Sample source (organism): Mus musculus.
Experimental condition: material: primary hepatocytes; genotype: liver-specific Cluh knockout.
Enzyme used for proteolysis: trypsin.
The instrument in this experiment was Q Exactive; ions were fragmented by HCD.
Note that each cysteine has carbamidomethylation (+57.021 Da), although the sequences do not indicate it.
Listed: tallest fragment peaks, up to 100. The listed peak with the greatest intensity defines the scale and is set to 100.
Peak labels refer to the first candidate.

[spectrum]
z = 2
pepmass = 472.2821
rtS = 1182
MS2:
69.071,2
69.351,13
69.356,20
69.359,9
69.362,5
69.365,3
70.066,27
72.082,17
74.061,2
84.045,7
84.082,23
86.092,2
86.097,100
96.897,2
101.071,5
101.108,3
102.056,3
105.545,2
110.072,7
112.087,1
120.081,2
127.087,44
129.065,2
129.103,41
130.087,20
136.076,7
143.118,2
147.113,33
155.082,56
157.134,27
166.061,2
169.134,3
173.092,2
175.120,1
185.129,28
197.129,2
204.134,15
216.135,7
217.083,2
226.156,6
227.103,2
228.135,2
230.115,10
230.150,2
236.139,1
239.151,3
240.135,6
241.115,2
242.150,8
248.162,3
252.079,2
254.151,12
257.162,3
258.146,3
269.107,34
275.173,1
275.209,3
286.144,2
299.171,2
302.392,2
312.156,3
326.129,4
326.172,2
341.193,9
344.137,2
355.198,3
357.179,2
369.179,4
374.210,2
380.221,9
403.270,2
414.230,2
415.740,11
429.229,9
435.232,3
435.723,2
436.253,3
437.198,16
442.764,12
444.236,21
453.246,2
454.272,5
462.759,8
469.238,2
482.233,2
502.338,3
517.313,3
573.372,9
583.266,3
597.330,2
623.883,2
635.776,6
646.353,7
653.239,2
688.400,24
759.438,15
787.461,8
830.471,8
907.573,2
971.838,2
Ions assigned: 147.11 y1 +K, 275.21 y2 +K, 403.27 y3 +Q, 517.31 y4 +N, 646.35 y5 +E, 759.44 y6 +L, 380.22 y6^2+, 830.47 y7 +A, 415.74 y7^2+, 185.13 b2 +IA, 129.10 y1-18, 130.09 y1-17, 157.13 a2, 357.18 internal-LEN, 84.05 E-18 immonium, 84.08 K-17 immonium, 86.10 L/I immonium, 101.07 Q immonium, 101.11 K immonium, 102.06 E immonium
ID: IALENQKK
Confidence: high, 99%
Mods: none
Calculated mass: 942.5498 Da
Error: -0.2 ppm
Explained intensity: 39%
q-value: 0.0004
Protein: Syntaxin-4 (Stx4, P70452)
Residues: 261-268
Observed mass: 942.550 Da